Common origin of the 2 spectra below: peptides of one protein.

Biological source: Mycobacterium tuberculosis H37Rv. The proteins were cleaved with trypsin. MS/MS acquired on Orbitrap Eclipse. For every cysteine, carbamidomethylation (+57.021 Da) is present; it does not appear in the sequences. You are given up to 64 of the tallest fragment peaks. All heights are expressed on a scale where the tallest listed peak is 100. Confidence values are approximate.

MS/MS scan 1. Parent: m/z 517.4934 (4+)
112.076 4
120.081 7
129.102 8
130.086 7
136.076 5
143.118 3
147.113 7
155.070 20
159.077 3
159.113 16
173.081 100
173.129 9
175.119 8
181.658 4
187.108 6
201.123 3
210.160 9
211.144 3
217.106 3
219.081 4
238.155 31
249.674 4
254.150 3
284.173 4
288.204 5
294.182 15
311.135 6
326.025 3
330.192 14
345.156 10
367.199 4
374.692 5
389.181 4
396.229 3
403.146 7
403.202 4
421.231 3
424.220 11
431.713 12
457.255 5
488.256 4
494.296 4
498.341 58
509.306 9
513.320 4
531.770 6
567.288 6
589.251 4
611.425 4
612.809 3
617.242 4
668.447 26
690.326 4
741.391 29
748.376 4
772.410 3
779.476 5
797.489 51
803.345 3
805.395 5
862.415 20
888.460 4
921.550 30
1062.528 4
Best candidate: SVTGEDVDMASLGGPETHHK
Probability: 99%
Assignments: y1 (147.113) | y2 (284.173) | y3 (421.231) | y6 (748.376) | y6²⁺ (374.692) | y7 (805.395) | y7²⁺ (403.202) | y8 (862.415) | y8²⁺ (431.713) | y9²⁺ (488.256) | y10 (1062.528) | y10²⁺ (531.770) | y11²⁺ (567.288) | y13²⁺ (690.326) | b2 (187.108) | b6 (589.251) | b8 (803.345) | y1-H2O (129.102) | y1-NH3 (130.086) | a2 (159.113)

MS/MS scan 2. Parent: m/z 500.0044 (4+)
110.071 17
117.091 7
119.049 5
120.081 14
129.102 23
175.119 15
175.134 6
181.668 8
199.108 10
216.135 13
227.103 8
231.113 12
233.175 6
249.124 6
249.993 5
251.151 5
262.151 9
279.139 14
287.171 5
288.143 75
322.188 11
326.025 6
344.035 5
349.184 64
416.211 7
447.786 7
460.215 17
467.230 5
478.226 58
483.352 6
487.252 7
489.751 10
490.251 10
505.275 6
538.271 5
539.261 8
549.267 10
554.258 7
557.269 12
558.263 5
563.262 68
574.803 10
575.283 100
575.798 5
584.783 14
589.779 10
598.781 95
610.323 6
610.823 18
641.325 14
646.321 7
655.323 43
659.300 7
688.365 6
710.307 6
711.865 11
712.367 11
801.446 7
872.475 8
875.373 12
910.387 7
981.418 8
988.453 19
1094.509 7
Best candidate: SKAEAGDTDIHALLPESSR
Probability: 99%
Assignments: y1 (175.119) | y2 (262.151) | y3 (349.184) | y4 (478.226) | y5 (575.283) | y5²⁺ (288.143) | y6 (688.365) | y7 (801.446) | y9²⁺ (505.275) | b2 (216.135) | b3 (287.171) | b4 (416.211) | b5 (487.252) | b7 (659.300) | b9 (875.373) | b10 (988.453) | b11²⁺ (563.262) | b12²⁺ (598.781) | b13²⁺ (655.323) | b14²⁺ (711.865) | y4-H2O (460.215) | y5-H2O (557.269) | y5-H2O²⁺ (279.139) | y11-H2O²⁺ (610.323) | y11-NH3²⁺ (610.823) | b2-NH3 (199.108) | b11-H2O²⁺ (554.258) | b12-H2O²⁺ (589.779) | b13-H2O²⁺ (646.321) | PE internal (227.103) | IH internal (251.151) | IHA internal (322.188) | H immonium (110.071) | b14²⁺ isotope (712.367)

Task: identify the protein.
Biotin-dependent acetyl-/propionyl-coenzyme A carboxylase beta6 subunit (accD6, P9WQH5).

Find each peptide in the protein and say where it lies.
SVTGEDVDMASLGGPETHHK (167-186), SKAEAGDTDIHALLPESSR (221-239).

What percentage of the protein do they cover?
39 of 473 residues, which is 8%.